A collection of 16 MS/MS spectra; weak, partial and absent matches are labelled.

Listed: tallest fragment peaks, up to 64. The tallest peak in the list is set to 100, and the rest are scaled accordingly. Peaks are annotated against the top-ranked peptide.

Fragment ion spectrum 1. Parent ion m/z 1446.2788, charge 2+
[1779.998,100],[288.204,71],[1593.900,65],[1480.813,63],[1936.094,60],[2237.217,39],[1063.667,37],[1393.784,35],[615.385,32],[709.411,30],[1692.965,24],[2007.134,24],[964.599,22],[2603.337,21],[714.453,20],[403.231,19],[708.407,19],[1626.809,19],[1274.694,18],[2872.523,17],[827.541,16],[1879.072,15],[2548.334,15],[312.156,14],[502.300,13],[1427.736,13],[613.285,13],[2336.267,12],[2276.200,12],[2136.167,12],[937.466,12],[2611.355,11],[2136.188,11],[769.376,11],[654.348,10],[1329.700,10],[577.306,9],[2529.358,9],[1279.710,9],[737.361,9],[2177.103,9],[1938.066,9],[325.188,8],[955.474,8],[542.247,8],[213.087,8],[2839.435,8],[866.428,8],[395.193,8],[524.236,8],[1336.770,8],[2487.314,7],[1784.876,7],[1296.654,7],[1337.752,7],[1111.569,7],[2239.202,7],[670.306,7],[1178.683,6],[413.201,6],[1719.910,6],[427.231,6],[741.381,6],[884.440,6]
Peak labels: y2 288.20 | y3 403.23 | y4 502.30 | y5 615.39 | y6 714.45 | y7 827.54 | y8 964.60 | y9 1063.67 | y10 1178.68 | y12 1336.77 | y13 1393.78 | y14 1480.81 | y15 1593.90 | y16 1692.97 | y17 1780.00 | y18 1879.07 | y19 1936.09 | y20 2007.13 | y21 2136.17 | y22 2237.22 | y23 2336.27 | y25^2 1274.69 | b6 654.35 | b8 884.44 | b9 955.47 | b11 1111.57 | b22 2177.10 | b23 2276.20 | b26 2603.34 | y26-18^2 1329.70 | b3-18 325.19 | b8-18 866.43 | b9-18 937.47 | PD internal 213.09 | PDV internal 312.16 | PDVTE internal 542.25 | PDVTEA internal 613.29
Ranked matches:
1. LTQPDVTEAGVSVLSGGTDVHLVLVDLR selected as M+1 - 0.99
Modifications: none
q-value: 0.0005
Protein's organism: Streptomyces rimosus

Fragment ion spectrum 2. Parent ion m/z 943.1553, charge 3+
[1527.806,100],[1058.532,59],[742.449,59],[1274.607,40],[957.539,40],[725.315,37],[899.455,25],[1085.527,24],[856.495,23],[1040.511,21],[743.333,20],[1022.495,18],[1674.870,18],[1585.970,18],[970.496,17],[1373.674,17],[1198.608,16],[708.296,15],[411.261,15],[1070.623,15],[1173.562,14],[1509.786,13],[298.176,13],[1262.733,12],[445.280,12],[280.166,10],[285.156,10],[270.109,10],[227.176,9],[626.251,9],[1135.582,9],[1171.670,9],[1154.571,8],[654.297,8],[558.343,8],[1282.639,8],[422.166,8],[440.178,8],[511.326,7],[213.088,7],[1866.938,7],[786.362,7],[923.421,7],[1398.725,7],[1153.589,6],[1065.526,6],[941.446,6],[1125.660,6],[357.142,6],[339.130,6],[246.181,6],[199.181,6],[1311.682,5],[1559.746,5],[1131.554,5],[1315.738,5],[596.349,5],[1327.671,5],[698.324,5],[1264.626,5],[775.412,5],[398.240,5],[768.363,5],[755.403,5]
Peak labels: y2 246.18 | y4 445.28 | y7 742.45 | y8 856.50 | y9 957.54 | y10 1070.62 | y11 1171.67 | y13 1315.74 | y15 1527.81 | y16 1674.87 | b8 743.33 | b10 941.45 | b11 1040.51 | b12 1153.59 | y15-18 1509.79 | y15-18^2 755.40 | b7-18 626.25 | b8-18 725.32 | b10-18 923.42 | b11-18 1022.50 | b12-18 1135.58 | b13-18 1282.64 | PD internal 213.09 | PDG internal 270.11 | TVP-18 internal 280.17 | TVP internal 298.18 | PDGS internal 357.14 | PTVL internal 411.26
Ranked matches:
1. AN[+0.9840]GGNQTVPTVLFPDGSTLTNPSLAQVK - 0.70
2. ANGGN[+0.9840]QTVPTVLFPDGSTLTNPSLAQVK - 0.10

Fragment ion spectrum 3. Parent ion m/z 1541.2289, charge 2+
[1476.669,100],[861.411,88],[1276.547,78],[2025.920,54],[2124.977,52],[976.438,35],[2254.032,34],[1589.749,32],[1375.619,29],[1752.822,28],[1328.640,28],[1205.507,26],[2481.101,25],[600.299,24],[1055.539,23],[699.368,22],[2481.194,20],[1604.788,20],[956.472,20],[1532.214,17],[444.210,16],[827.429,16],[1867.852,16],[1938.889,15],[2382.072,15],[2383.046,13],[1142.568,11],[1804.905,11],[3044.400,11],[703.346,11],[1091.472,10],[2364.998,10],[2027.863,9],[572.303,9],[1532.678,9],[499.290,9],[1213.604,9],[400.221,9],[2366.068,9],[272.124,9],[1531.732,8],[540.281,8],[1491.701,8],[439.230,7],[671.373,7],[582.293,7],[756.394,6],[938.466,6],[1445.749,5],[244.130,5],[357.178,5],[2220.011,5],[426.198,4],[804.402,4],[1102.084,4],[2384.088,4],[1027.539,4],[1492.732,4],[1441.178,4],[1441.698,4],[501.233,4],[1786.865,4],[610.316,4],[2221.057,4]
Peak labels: y3 439.23 | y4 540.28 | y5 703.35 | y6 804.40 | y7 861.41 | y8 976.44 | y9 1091.47 | y10 1205.51 | y11 1276.55 | y12 1375.62 | y13 1476.67 | y14 1589.75 | y15 1752.82 | y16 1867.85 | y17 1938.89 | y18 2025.92 | y19 2124.98 | y20 2254.03 | y21 2382.07 | b4 444.21 | b5 501.23 | b6 600.30 | b7 699.37 | b8 827.43 | b9 956.47 | b10 1055.54 | b11 1142.57 | b12 1213.60 | b13 1328.64 | b14 1491.70 | b15 1604.79 | b17 1804.91 | b18^2 938.47 | b21 2220.01 | b4-18 426.20 | b6-18 582.29 | b17-18 1786.87 | a6 572.30 | a7 671.37 | a10 1027.54 | precursor-18^2 1531.73 | precursor-17^2 1532.21 | KD internal 244.13 | DGV internal 272.12 | VQE internal 357.18 | KDGV internal 400.22
Ranked matches:
1. AEKDGVVQEVSADYITVANDDGTYTTYR selected as M+1 - 0.99
Modifications: none
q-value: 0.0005
Protein's organism: Streptomyces rimosus

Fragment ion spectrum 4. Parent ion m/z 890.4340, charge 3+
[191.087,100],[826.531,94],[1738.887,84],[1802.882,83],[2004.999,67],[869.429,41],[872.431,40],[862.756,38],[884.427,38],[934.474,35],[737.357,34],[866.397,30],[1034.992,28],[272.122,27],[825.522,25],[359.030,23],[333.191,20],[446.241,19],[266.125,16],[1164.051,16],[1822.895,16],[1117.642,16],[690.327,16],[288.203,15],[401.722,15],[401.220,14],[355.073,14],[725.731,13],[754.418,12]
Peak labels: y4 446.24 | y8^2 401.22 | y18 1802.88 | y20^2 1034.99 | b3 272.12 | b8 737.36 | b9 866.40 | y18-64 1738.89 | precursor-17^3 884.43 | y8^2 iso1 401.72
Ranked matches:
1. EAAASGLHEPNAM[+15.9949]VVSTADAAGRPSSR selected as M+1 - 0.60

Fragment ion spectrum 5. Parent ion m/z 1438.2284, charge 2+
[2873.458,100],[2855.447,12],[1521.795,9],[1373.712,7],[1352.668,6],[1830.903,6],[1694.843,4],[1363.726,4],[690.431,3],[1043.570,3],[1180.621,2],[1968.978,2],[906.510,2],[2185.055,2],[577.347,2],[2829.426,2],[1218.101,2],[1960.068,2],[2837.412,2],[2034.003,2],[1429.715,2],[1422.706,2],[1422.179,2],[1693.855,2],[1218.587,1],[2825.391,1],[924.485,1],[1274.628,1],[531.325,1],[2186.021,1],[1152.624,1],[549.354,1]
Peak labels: y5 531.33 | y8 924.49 | y13 1363.73 | y15 1521.80 | y17 1693.86 | y18 1830.90 | b6 577.35 | b7 690.43 | b9 906.51 | b10 1043.57 | b11 1180.62 | b13 1352.67 | a6 549.35 | a11 1152.62 | precursor 2873.46
Ranked matches:
1. GGLVLHLSEHHGDGTPGSVVYTELSGVR selected as M+2 - 0.90
Modifications: none
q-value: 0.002
Protein's organism: Streptomyces rimosus

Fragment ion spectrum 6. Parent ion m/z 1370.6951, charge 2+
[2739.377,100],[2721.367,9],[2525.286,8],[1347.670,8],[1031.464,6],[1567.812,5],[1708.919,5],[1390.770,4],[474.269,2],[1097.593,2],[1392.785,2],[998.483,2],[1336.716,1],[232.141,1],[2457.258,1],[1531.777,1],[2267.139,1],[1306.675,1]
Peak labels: y2 232.14 | y4 474.27 | y10 998.48 | y13 1336.72 | y17 1708.92 | y21^2 1097.59 | y24 2525.29 | b9 1031.46 | precursor 2739.38
Ranked matches:
1. VDESDRITDATTVPLKPTGGPDLEGR selected as M+1 - 0.90
Modifications: none
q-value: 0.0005
Protein's organism: Streptomyces rimosus

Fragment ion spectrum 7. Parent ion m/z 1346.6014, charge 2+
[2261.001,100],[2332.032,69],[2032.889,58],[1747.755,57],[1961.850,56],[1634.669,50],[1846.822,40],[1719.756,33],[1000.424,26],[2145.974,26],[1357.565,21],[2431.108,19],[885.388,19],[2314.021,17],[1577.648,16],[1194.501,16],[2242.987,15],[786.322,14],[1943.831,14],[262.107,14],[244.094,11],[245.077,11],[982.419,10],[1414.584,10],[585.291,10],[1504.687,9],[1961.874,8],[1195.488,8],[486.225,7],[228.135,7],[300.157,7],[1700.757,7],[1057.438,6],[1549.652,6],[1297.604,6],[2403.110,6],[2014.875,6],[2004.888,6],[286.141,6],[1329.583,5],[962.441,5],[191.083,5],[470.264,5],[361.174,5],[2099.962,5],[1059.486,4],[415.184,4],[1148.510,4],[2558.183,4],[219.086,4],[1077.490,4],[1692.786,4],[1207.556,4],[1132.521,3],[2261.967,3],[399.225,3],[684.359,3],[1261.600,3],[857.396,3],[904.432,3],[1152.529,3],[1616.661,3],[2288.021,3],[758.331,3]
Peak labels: y2 262.11 | y3 361.17 | y16 1692.79 | b7 786.32 | b8 885.39 | b9 1000.42 | b10 1057.44 | b11 1194.50 | b12 1357.57 | b13 1414.58 | b14 1577.65 | b15 1634.67 | b16 1747.76 | b17 1846.82 | b18 1961.85 | b19 2032.89 | b20 2145.97 | b21 2261.00 | b22 2332.03 | b23 2431.11 | y2-18 244.09 | y2-17 245.08 | y4-17 415.18 | y12-17 1261.60 | b15-18 1616.66 | b18-18 1943.83 | b19-18 2014.88 | b21-18 2242.99 | b22-18 2314.02 | a7 758.33 | a8 857.40 | a14 1549.65 | a16 1719.76 | a19 2004.89 | a23 2403.11 | VQ internal 228.14 | VDA internal 286.14 | DAL internal 300.16 | IVDA internal 399.23
Ranked matches:
1. TC[+57.0215]TGTQHVN[+0.9840]GHYGYGIVDALDAVQD - 0.99
Modifications: carbamidomethylation on C2 and deamidation on N9
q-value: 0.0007
Protein's organism: Streptomyces rimosus

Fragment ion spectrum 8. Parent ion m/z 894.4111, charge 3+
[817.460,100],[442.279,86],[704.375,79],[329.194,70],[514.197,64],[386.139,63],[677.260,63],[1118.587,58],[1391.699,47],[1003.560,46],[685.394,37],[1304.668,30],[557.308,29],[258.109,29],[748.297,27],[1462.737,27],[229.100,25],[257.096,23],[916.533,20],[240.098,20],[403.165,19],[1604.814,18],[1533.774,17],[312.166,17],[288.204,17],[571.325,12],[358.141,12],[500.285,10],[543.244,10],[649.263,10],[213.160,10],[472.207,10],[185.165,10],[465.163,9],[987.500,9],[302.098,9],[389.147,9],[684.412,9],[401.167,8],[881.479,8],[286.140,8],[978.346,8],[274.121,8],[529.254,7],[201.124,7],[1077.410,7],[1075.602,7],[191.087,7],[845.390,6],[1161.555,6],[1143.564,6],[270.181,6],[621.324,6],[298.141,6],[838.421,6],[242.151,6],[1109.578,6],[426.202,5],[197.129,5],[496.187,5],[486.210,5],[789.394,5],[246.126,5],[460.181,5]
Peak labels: y3 329.19 | y4 442.28 | y5 557.31 | y6 704.38 | y7 817.46 | y8 916.53 | y9 1003.56 | y10 1118.59 | y11 1304.67 | y12 1391.70 | y13 1462.74 | y14 1533.77 | y15 1604.81 | b2 257.10 | b3 386.14 | b4 514.20 | b5 677.26 | b6 748.30 | b8 978.35 | y3-17 312.17 | b4-18 496.19 | a2 229.10 | a3 358.14 | a5 649.26 | VI-28 internal 185.17 | VI internal 213.16 | EQ-18 internal 240.10 | VAA internal 242.15 | SW-28 internal 246.13 | EQ internal 258.11 | SW internal 274.12 | DVA internal 286.14 | ADD internal 302.10 | SWD internal 389.15 | ADDV internal 401.17 | ASWD internal 460.18 | YADD internal 465.16
Ranked matches:
1. C[+39.9949]LEQYADDVAAASWDSVIFDLPGR - 0.75

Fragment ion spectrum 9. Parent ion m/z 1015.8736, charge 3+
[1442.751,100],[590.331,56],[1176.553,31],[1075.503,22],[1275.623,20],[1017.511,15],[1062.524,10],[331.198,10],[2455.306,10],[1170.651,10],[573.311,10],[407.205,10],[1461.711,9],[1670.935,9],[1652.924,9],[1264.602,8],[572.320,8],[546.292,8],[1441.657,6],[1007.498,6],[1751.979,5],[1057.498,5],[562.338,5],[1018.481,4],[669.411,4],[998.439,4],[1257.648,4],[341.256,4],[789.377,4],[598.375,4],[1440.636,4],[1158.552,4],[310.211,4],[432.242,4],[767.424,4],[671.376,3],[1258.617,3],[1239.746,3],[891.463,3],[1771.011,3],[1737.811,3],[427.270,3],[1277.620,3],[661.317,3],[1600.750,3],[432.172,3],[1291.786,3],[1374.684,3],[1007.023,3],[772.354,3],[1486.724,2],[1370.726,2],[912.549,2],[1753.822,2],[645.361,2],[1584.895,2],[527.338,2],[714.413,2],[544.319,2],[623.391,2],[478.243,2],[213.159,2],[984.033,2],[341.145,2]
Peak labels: y3 331.20 | y4 432.24 | y6 546.29 | y7 661.32 | y8 789.38 | y10 1018.48 | y11 1075.50 | y12 1176.55 | y13 1275.62 | y14 1374.68 | y15 1461.71 | y17 1753.82 | b3 341.26 | b4 527.34 | b5 598.38 | b6 669.41 | b13 1291.79 | b16 1670.94 | y8-17 772.35 | y11-18 1057.50 | y12-18 1158.55 | b16-18 1652.92 | b17-18 1751.98 | PVL internal 310.21 | PVLAY internal 544.32
Ranked matches:
1. KVIWAAGGKPVLAYESVVTGTQQDGGTPSK selected as M+1 - 0.99
Modifications: none
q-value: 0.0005
Protein's organism: Streptomyces rimosus

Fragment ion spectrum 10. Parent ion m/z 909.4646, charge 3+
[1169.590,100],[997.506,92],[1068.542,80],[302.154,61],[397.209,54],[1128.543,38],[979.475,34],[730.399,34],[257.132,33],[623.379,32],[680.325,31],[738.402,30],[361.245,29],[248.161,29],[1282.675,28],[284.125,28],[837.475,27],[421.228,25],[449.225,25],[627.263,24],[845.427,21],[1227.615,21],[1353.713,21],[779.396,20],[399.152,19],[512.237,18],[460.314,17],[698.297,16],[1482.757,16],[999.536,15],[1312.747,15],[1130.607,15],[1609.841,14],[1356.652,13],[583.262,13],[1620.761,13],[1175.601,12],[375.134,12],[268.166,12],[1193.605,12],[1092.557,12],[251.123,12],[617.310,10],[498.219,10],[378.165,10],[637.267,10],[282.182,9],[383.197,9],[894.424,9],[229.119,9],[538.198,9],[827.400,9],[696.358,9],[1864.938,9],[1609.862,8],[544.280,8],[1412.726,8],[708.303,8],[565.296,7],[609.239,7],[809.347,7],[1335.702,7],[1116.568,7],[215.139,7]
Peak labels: y2 248.16 | y3 361.25 | y4 460.31 | y5 623.38 | y6 738.40 | y7 837.48 | y8 997.51 | y9 1068.54 | y10 1169.59 | y11 1282.68 | y12 1353.71 | y13 1482.76 | b3 302.15 | b4 449.23 | b6 617.31 | b7 730.40 | b8 845.43 | y12-18 1335.70 | a4 421.23 | LT internal 215.14 | ID internal 229.12 | PAI internal 282.18 | C[+57.0215]VD internal 375.13 | VDY internal 378.17 | PAID internal 397.21 | C[+57.0215]VDY internal 538.20
Ranked matches:
1. VAMFPAIDP[+15.9949]ADVEALTAC[+57.0215]VDYVITK selected as M+1 - 0.90
Modifications: oxidation on P9 and carbamidomethylation on C18
Protein's organism: Streptomyces rimosus

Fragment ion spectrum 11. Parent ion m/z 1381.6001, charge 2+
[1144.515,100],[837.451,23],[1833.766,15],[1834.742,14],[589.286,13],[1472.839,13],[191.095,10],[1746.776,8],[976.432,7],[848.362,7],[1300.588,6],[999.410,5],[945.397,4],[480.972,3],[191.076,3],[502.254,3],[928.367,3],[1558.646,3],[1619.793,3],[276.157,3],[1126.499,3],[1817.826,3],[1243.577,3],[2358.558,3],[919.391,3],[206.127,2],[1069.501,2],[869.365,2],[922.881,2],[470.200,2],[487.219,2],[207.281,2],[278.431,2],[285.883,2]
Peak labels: y2 276.16 | y4 502.25 | y5 589.29 | y8 848.36 | y9 919.39 | y10 976.43 | y12 1144.52 | y13 1243.58 | y14 1300.59 | y18 1746.78 | y19 1817.83 | b5 487.22 | b9 945.40 | y12-18 1126.50 | b5-17 470.20 | b9-17 928.37 | b10-17 999.41
Ranked matches:
1. SGDLNENNTASTEEGVPAGASGDSPEEK - 0.90
Modifications: none
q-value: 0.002
Protein's organism: Streptomyces rimosus
Specificity: one end was not made by the enzyme

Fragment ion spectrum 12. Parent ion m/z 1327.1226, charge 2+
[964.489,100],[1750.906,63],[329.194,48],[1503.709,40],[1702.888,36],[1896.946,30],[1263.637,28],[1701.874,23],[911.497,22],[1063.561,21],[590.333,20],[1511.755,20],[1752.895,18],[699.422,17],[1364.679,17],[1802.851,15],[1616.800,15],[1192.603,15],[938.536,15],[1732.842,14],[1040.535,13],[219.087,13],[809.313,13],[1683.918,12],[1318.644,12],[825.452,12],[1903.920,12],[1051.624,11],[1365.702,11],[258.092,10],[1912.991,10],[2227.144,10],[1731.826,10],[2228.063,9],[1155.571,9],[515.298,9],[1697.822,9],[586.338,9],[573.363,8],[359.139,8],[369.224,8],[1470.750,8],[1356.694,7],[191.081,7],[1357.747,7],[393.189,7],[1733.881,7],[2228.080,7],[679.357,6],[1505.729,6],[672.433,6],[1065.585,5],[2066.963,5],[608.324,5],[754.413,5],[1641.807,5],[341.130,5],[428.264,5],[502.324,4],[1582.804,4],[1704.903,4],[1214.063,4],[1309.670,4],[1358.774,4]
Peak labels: y3 329.19 | y4 428.26 | y5 515.30 | y6 586.34 | y7 699.42 | y9 911.50 | y10 1040.54 | y11 1155.57 | y12 1318.64 | y14 1503.71 | y15 1616.80 | y16 1731.83 | y17 1802.85 | y18 1903.92 | y19 2066.96 | PC[+57.0215]T-18 internal 341.13 | PC[+57.0215]T internal 359.14 | y16 iso1 1732.84
Ranked matches:
1. GAVPC[+57.0215]TYTADIGQYDEPDIASVPGR selected as M+1 - 0.99
Modifications: carbamidomethylation on C5
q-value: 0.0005
Protein's organism: Streptomyces rimosus

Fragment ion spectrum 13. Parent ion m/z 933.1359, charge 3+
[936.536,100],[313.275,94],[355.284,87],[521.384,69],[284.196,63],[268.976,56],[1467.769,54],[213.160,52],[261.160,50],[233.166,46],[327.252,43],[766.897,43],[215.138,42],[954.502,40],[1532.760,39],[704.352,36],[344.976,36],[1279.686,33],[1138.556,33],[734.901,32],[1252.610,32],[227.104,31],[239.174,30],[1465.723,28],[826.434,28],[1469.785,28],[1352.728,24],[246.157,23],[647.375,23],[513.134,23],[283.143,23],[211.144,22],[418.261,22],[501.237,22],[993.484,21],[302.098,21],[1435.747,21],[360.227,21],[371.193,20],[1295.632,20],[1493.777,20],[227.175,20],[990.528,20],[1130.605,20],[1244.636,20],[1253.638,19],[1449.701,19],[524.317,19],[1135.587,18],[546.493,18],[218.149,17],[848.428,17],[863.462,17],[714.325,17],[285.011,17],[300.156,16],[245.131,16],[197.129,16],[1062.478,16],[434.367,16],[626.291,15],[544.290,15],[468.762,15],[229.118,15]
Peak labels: y8 936.54 | y8^2 468.76 | y13 1435.75 | y14 1532.76 | y14^2 766.90 | b2 261.16 | b3 360.23 | b11 1135.59 | a2 233.17
Ranked matches:
1. FLVVSSMGADKEPPEGTDPVFAAYLR selected as M+1 - 0.60

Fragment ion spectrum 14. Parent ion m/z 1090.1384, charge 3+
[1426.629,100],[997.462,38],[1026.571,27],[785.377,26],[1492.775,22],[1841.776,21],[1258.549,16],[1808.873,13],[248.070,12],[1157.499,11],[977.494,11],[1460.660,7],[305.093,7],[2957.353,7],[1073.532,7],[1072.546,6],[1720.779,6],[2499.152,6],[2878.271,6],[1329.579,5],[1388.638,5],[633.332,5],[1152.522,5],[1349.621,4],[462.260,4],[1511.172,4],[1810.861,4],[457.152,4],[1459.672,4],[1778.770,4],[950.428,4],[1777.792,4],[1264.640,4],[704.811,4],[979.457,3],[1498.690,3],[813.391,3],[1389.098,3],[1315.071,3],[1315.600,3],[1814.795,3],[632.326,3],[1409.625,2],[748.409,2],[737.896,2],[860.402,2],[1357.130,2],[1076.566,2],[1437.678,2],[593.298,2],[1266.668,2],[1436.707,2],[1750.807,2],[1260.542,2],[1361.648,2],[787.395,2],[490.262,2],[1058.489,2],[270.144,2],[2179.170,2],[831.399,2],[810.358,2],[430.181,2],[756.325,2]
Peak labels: y4 462.26 | y7 785.38 | y9 997.46 | y10 1157.50 | y11 1258.55 | y12 1329.58 | y13 1426.63 | y23 2499.15 | b2 248.07 | b3 305.09 | b10 1152.52 | b17 1841.78 | y9-18 979.46 | y13-17 1409.63 | y13-18^2 704.81 | b17-64 1777.79 | PAT internal 270.14 | PATC[+57.0215] internal 430.18
Ranked matches:
1. SC[+57.0215]GSTFELNRPM[+15.9949]AESSAPATC[+57.0215]PDGHEDTVK selected as M+1 - 0.85
Modifications: carbamidomethylation on C2, oxidation on M12 and carbamidomethylation on C21
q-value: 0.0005
Protein's organism: Streptomyces rimosus

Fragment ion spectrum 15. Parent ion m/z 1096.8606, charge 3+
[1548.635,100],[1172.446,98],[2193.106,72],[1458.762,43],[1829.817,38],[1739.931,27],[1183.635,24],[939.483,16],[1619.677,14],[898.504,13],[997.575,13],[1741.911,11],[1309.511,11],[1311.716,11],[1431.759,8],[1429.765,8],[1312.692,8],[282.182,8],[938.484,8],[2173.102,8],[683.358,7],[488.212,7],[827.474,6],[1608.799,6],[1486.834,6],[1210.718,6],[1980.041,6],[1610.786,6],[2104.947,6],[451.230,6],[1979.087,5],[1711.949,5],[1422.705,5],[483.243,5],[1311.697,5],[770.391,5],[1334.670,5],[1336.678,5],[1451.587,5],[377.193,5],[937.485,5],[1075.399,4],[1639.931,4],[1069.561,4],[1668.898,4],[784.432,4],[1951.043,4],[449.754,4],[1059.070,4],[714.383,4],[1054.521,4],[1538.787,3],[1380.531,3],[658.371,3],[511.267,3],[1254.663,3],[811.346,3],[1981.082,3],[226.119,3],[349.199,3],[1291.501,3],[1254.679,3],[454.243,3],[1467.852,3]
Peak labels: y9 1075.40 | y10 1172.45 | y11 1309.51 | y13 1451.59 | y14 1548.64 | y15 1619.68 | y17 1829.82 | y20 2104.95 | b4 488.21 | b6 714.38 | b7 827.47 | b8 898.50 | b8^2 449.75 | b9 997.58 | b11 1183.64 | b12 1254.66 | b13 1311.70 | b14 1458.76 | b16 1668.90 | b17 1739.93 | b20 1979.09 | y11-18 1291.50 | b15-17 1538.79 | a17 1711.95 | PLA internal 282.18 | PAAH internal 377.19 | b13 iso1 1312.69
Ranked matches:
1. SREDLLLAVADAGFPLAPAAHPSGYGC[+57.0215]SC[+57.0215]ER selected as M+1 - 0.99
Modifications: carbamidomethylation on C27 and carbamidomethylation on C29
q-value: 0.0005
Protein's organism: Streptomyces rimosus

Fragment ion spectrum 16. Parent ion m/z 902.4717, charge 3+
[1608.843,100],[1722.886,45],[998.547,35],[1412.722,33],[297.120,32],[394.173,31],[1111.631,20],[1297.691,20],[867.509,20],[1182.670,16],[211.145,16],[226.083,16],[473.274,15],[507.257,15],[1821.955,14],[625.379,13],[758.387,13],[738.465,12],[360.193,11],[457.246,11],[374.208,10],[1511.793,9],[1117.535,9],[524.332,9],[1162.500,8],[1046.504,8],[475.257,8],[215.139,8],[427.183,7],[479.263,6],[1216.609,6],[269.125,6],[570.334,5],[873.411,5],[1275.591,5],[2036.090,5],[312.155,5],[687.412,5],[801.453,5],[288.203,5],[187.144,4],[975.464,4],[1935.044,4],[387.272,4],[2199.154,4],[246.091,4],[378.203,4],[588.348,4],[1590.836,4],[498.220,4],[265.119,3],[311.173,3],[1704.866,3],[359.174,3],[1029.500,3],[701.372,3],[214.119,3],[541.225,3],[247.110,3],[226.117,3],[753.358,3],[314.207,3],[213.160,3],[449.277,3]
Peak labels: y2 288.20 | y3 387.27 | y4 524.33 | y5 625.38 | y6 738.47 | y7 867.51 | y8 998.55 | y9 1111.63 | y10 1182.67 | y11 1297.69 | y12 1412.72 | y13 1511.79 | y14 1608.84 | y15 1722.89 | y16 1821.96 | y17 1935.04 | y18 2036.09 | y19 2199.15 | b3 226.08 | b4 297.12 | b5 394.17 | b6 507.26 | y14-18 1590.84 | y15-18 1704.87 | b8-18 753.36 | a4 269.13 | a6 479.26 | TL-28 internal 187.14 | PL internal 211.15 | LV internal 213.16 | VN internal 214.12 | TL internal 215.14 | GAP internal 226.12 | YT-18 internal 247.11 | YT internal 265.12 | VNP internal 311.17 | PVD internal 312.16 | TLV internal 314.21 | LYT-18 internal 360.19 | PLY internal 374.21 | LYT internal 378.20 | PVDD internal 427.18 | PLYT internal 475.26 | PVDDA internal 498.22 | PLYTLV internal 687.41
Ranked matches:
1. AN[-17.0265]GAPLYTLVNPVDDALMEITHVLR - 0.70

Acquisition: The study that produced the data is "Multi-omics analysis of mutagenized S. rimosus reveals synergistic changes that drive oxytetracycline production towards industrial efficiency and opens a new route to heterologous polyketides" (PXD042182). The specimen is from Streptomyces rimosus subsp. rimosus. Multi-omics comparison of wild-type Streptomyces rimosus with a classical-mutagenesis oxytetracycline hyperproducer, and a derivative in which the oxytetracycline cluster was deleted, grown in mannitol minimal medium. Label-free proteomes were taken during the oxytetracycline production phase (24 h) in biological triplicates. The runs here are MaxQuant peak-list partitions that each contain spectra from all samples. Enzyme: trypsin. Instrument | Q Exactive HF. Fragments with a clear isotope pattern were recalculated as singly charged ions.